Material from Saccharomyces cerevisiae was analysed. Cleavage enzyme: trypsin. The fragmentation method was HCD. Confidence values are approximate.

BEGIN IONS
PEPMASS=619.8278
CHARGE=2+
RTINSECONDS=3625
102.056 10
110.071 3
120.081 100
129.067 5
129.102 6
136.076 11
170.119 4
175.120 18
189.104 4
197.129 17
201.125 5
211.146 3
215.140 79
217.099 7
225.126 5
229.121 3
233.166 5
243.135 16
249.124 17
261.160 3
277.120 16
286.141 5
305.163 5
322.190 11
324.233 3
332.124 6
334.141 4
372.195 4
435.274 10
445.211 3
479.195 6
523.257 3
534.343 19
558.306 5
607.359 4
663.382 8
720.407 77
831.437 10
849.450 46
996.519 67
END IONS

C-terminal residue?
R, arginine.

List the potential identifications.
EIFEGEVIFR, 0.99

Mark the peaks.
102.056 a1, 120.081 Imm-F, 175.120 y1, 201.125 int(EV-CO), 215.140 a2, 225.126 b2-H2O, 229.121 int(EV), 233.166 int(IF-CO), 243.135 b2, 249.124 int(FE-CO), 261.160 int(IF), 277.120 int(FE), 286.141 int(GEV), 305.163 y2-NH3, 322.190 y2, 334.141 int(FEG), 372.195 b3-H2O, 435.274 y3, 534.343 y4, 663.382 y5, 720.407 y6, 831.437 y7-H2O, 849.450 y7, 996.519 y8

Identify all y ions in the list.
y1, y2, y3, y4, y5, y6, y7 and y8.

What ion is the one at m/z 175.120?
m/z 175.120: y1, the last residue (R), charge 1+.

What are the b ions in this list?
b2.

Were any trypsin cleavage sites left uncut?
Zero.